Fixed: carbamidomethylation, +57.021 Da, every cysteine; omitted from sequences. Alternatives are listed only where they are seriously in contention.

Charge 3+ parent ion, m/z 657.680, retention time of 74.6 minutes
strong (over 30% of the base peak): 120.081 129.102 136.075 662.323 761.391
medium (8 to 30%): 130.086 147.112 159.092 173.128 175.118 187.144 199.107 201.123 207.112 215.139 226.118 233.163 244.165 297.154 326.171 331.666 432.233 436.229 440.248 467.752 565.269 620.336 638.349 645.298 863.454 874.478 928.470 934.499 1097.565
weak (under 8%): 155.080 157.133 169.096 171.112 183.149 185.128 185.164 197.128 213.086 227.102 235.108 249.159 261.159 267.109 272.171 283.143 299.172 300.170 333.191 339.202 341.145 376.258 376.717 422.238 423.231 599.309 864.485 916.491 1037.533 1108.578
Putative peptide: TPGLAPTPQAYLVPENFR (prob. 0.99)
PTMs: none; Theoretical neutral mass: 1970.0262 Da; Intensity explained: 70%; Cleavages seen: 11 of 17; Protein match: E3 ubiquitin-protein ligase ZNF598 (Znf598, Q80YR4); Organism: Mus musculus; Neutral mass: 1970.018 Da; Order not fixed by the main ion series: T1-P2, G3-A5, P6-T7, P8-Q9, N16-F17
Fragment assignments:
y5+ 662.323
imm Y 136.075
imm F 120.081
y6+ 761.391
y1+ 175.118
int. PQ 226.118
b10+ 934.499
y7+ 874.478
b7+ 638.349
y5++ 331.666
y3+ 436.229
int. VPE 326.171
int. AY-CO 207.112
b11+ 1097.565
y5-NH3+ 645.298
b2+ 199.107
y4+ 565.269
b9+ 863.454
b7-H2O+ 620.336
int. PQA 297.154
b5+ 440.248
y9+ 1108.578
y8+ 1037.533
a2+ 171.112
int. LA 185.128
int. PE 227.102
b5-H2O+ 422.238
int. LA-CO 157.133
int. PG 155.080
int. PGLA 339.202
int. AP 169.096
int. PEN 341.145
int. VP 197.128
b10-H2O+ 916.491
int. AY 235.108
y4++ 283.143

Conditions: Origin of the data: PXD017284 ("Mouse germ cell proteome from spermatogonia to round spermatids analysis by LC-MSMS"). The specimen is from Mus musculus. The digesting enzyme was trypsin. Setup: Q Exactive HF, HCD.